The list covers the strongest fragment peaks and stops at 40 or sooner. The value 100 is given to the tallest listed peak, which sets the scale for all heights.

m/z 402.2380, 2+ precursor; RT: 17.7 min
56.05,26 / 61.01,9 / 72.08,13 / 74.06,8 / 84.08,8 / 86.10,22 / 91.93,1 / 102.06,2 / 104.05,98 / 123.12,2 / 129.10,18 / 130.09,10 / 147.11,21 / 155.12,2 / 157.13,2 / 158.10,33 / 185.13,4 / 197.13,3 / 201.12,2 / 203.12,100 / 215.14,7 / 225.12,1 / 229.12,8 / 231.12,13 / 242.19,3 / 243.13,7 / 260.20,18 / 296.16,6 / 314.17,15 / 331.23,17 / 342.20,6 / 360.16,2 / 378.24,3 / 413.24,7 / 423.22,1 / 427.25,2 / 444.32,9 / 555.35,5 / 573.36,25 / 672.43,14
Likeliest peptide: MVEIALK (near certain)
Molecular formula: C36H66N8O10S; Theoretical neutral mass: 802.4623 Da; Error: -1.0 ppm; Protein: Argininosuccinate synthase (argG, A3DBU1); Location: 103-109; Taxon: Acetivibrio thermocellus; Measured neutral mass: 802.461 Da; Order taken from the database: none
Labelled peaks:
- y1 +K, 147.11
- y2 +L, 260.20
- y3 +A, 331.23
- y4 +I, 444.32
- y5 +E, 573.36
- y6 +V, 672.43
- b2 +MV, 231.12
- b3 +E, 360.16
- y1-H2O, 129.10
- y1-NH3, 130.09
- y2-H2O, 242.19
- y5-H2O, 555.35
- a2, 203.12
- int IA-CO, 157.13
- int IA, 185.13
- int VE-CO, 201.12
- int EI-CO, 215.14
- int EI-H2O, 225.12
- int VE, 229.12
- int EI, 243.13
- int EIA-H2O, 296.16
- int EIA, 314.17
- int VEI, 342.20
- int VEIA, 413.24
- int EIAL, 427.25
- imm. V, 72.08
- imm. K-NH3, 84.08
- imm. L/I, 86.10
- imm. E, 102.06
- imm. M, 104.05

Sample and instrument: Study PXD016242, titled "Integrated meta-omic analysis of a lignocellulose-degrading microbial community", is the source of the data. The protease here was trypsin. The instrument in this experiment was Q Exactive; ions were fragmented by HCD.